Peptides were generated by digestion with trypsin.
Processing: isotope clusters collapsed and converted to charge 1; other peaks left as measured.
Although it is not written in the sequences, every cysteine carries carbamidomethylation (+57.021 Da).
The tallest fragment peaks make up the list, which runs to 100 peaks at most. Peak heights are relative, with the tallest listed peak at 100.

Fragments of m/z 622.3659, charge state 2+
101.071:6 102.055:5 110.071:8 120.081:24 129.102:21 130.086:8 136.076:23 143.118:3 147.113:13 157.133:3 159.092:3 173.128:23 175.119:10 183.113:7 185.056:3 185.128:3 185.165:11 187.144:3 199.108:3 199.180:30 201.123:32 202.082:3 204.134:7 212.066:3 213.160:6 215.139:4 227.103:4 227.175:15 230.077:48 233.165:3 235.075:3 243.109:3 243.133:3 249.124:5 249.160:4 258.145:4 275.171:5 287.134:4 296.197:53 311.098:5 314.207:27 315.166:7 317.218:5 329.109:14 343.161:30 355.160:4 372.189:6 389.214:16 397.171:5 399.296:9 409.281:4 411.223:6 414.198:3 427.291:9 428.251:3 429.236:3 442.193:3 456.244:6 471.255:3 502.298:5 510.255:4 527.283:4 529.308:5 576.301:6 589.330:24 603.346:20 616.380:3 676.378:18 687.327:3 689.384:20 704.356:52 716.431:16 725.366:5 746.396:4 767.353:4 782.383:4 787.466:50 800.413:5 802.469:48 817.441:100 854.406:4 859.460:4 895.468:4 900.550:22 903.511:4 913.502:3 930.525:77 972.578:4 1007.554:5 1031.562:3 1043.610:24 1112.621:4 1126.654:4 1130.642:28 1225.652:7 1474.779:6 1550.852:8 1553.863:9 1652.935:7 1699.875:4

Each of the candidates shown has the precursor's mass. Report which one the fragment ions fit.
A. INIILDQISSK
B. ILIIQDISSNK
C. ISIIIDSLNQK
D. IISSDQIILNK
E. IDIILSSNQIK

ISIIIDSLNQK, candidate C. The b and y ion matches total 3 for A, 3 for B, 13 for C, 5 for D and 4 for E.

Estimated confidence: 99%
Marked peaks:
147.113,y1 +K
275.171,y2 +Q
389.214,y3 +N
502.298,y4 +L
589.330,y5 +S
704.356,y6 +D
817.441,y7 +I
930.525,y8 +I
1043.610,y9 +I
1130.642,y10 +S
201.123,b2 +IS
314.207,b3 +I
427.291,b4 +I
129.102,y1-H2O
130.086,y1-NH3
258.145,y2-NH3
372.189,y3-NH3
687.327,y6-NH3
800.413,y7-NH3
913.502,y8-NH3
1112.621,y10-H2O
183.113,b2-H2O
296.197,b3-H2O
409.281,b4-H2O
173.128,a2
399.296,a4
199.180,int II-CO
227.175,int II
243.109,int NQ
315.166,int SLN
429.236,int IIDS
101.071,imm(Q)